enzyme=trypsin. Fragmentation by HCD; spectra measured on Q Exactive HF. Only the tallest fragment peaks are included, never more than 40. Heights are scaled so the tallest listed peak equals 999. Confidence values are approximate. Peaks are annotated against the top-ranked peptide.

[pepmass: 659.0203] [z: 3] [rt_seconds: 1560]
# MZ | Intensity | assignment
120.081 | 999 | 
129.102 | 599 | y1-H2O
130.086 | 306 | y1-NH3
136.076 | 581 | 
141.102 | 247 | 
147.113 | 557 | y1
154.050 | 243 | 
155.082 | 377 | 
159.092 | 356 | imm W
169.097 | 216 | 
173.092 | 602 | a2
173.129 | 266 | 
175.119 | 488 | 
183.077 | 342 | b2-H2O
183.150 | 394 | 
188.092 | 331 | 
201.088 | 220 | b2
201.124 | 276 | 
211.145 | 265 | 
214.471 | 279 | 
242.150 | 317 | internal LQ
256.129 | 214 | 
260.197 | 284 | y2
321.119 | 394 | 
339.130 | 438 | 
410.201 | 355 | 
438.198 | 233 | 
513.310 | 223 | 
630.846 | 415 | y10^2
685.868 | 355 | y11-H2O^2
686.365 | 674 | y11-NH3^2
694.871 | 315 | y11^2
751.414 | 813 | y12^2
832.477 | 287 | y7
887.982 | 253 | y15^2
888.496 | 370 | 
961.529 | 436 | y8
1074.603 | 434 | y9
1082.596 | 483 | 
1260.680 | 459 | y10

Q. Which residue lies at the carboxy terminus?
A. Lysine, written K.

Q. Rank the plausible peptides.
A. EASSVLQWLESKEEVLK
Posterior probability: 0.99
Not ruled out: nothing close